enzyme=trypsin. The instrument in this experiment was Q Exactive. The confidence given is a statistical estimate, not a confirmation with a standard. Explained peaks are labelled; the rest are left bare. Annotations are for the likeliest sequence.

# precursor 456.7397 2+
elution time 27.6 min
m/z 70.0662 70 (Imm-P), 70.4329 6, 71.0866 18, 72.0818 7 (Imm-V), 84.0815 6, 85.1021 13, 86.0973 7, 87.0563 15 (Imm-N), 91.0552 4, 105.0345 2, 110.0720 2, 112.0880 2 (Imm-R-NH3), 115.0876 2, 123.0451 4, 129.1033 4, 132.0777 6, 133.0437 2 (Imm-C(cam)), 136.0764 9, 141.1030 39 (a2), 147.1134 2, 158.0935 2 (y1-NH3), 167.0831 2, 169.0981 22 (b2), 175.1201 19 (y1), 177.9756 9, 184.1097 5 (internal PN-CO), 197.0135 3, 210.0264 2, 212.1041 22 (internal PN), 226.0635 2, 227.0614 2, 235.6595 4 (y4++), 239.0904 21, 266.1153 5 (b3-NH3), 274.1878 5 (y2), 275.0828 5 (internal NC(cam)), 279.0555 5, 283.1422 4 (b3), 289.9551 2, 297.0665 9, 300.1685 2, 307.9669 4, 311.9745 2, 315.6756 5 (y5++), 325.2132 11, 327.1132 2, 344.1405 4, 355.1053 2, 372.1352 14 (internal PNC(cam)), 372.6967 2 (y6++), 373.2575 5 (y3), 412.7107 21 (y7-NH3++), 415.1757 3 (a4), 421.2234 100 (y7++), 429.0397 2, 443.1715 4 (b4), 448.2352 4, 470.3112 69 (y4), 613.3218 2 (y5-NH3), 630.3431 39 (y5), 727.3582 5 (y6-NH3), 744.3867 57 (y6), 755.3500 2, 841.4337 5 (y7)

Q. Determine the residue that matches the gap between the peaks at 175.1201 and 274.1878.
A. Observed 99.0677, residue mass 99.0684, matched to valine (V).

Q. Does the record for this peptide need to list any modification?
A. Yes, the peptide has carbamidomethylation on C4.

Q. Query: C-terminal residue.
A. Arginine, R.

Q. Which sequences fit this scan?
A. APNC(cam)PVVR
Reliability: very strong

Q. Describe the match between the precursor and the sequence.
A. The expected m/z is 456.7396, making the error +0.1 ppm.

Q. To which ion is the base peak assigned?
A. Ion y7++ is the peak at m/z 421.2234: the last 7 residues (PNCPVVR), charge 2+.